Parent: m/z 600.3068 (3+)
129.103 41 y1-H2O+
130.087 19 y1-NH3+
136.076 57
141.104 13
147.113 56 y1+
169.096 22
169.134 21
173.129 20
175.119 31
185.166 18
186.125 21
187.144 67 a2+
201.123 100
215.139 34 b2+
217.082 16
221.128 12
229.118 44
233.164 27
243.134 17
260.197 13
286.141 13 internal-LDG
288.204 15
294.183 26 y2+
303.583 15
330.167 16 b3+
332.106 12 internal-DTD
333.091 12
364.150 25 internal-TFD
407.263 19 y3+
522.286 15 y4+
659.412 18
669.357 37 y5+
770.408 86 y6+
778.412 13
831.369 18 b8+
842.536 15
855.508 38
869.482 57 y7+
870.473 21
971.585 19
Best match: TLDTDLDGVVTFDLFK
How sure: 0.99
Other contenders: n/a
PTMs: none | Molecular formula: C82H127N17O28 | From protein: Calpain-1 catalytic subunit (CAPN1, Q27970) | Residues: 693-708 | Species: Bos taurus | Precursor neutral mass: 1797.899 Da

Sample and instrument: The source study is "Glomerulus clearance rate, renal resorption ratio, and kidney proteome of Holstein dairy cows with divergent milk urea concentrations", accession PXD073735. In terms of species, the sample is from Bos taurus. Recorded for this sample: strain: German Holstein; material: kidney cortex and medulla; medium: total mixed ration, 15% crude protein. The digest was prepared with trypsin. Mass spectrometer used: Q Exactive HF.